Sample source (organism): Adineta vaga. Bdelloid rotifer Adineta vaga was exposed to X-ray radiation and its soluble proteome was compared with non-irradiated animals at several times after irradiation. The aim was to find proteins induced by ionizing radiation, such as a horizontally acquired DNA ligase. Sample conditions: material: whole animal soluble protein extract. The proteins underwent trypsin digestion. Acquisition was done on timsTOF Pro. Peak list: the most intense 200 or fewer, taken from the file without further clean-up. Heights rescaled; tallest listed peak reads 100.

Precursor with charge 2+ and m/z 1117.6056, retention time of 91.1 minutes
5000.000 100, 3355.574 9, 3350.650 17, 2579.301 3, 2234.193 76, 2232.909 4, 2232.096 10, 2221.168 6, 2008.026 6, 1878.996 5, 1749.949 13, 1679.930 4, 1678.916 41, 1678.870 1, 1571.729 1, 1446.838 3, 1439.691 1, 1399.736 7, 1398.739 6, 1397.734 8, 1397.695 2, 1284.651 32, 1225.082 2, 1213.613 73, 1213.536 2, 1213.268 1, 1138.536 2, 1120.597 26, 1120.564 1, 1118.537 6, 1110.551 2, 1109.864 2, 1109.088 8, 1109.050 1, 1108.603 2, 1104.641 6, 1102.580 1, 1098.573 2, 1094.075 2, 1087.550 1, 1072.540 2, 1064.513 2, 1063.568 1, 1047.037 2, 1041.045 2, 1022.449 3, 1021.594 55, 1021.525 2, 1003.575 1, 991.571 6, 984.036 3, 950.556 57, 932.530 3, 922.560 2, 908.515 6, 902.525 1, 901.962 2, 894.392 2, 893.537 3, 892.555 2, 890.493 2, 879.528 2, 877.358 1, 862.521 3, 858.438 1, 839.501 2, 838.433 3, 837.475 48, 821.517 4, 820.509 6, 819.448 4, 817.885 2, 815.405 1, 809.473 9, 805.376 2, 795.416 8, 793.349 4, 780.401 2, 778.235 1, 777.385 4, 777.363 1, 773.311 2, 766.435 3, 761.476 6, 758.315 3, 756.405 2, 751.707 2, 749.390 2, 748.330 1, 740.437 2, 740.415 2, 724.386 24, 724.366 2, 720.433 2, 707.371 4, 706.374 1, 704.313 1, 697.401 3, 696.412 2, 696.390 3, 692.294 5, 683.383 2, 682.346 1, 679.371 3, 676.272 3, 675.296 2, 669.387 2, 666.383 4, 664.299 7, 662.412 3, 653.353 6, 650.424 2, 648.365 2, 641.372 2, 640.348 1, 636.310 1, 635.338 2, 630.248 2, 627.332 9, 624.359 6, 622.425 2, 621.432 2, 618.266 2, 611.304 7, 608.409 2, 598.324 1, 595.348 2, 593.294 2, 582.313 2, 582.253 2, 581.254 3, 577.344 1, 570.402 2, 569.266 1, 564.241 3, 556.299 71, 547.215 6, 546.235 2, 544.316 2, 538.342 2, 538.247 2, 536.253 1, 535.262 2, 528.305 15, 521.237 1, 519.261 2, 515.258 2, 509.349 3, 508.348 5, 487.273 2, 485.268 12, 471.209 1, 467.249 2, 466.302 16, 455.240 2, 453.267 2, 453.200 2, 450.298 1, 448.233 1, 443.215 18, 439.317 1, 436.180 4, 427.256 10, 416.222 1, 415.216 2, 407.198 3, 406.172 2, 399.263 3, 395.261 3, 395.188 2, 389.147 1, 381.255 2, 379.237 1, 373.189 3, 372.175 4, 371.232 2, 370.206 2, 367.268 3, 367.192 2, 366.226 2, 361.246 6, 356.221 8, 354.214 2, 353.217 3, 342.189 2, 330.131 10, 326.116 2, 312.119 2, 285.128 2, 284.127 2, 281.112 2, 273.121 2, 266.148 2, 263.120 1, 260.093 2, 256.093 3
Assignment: IIEEAPAIIAPPEILEQMEK (prob. 50%); alternatively IIEEAPAIIAPPEIIEQMEK (prob. 50%)
Measured neutral mass: 2233.197 Da
Annotation (best match):
| m/z | ion |
|---|---|
| 312.119 | int. EEA-H2O |
| 330.131 | int. EEA |
| 353.217 | int. APAI |
| 356.221 | b3 |
| 372.175 | int. IEE |
| 379.237 | int. IAPP |
| 389.147 | int. EQM |
| 407.198 | y3 |
| 443.215 | int. IEEA |
| 466.302 | int. PAIIA |
| 467.249 | b4-H2O |
| 485.268 | b4 |
| 528.305 | a5 |
| 535.262 | y4 |
| 556.299 | b5 |
| 582.313 | int. PEILE |
| 635.338 | b6-H2O |
| 653.353 | b6 |
| 664.299 | y5 |
| 679.371 | int. PPEILE |
| 696.390 | a7 |
| 706.374 | b7-H2O |
| 724.386 | b7 |
| 777.385 | y6 |
| 809.473 | a8 |
| 837.475 | b8 |
| 922.560 | a9 |
| 950.556 | b9 |
| 1003.575 | b10-H2O |
| 1021.594 | b10 |
| 1108.603 | precursor-H2O++ |
| 1109.088 | precursor-NH3++ |
| 1213.613 | y10 |
| 1284.651 | y11 |
| 1397.734 | y12 |
| 1398.739 | y12 M+1 |
| 1399.736 | y12 M+2 |
| 1678.916 | y15 |
| 1679.930 | y15 M+1 |
| 1749.949 | y16 |
| 1878.996 | y17 |
| 2008.026 | y18 |
| 2234.193 | precursor |